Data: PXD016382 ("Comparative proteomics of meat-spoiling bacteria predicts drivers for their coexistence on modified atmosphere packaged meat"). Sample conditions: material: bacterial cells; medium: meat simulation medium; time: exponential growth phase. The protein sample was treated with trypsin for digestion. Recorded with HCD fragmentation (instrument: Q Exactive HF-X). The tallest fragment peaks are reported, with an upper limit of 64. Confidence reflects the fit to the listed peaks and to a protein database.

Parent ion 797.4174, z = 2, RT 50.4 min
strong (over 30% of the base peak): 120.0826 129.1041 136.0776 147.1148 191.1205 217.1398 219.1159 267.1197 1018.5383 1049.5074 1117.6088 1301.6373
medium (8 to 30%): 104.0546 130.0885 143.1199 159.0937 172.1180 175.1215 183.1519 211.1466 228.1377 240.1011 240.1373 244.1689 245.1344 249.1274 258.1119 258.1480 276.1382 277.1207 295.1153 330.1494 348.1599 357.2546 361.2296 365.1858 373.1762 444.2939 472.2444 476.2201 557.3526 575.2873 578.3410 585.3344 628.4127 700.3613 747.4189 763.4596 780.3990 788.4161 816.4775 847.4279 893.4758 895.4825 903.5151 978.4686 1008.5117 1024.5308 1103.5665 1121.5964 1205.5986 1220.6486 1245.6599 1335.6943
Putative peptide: KEDVIDISDFNGIK at M+1 (90%)
Molecular formula: C70H113N17O25; Intensity explained: 27%; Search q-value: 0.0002; Taxon: Carnobacterium maltaromaticum; Observed mass: 1592.820 Da (M+1 peak); Stretches of unproven order: K1-E2, S8-D9, F10-I13
Marked peaks:
y1 147.11
y5 578.34
y7 780.40
y8 893.48
y9 1008.51
y10 1121.60
y12 1335.69
b2 258.15
b3 373.18
b4 472.24
b5 585.33
b6 700.36
y1-18 129.10
y1-17 130.09
b2-18 240.14
parent-17(2+) 788.42
immonium F 120.08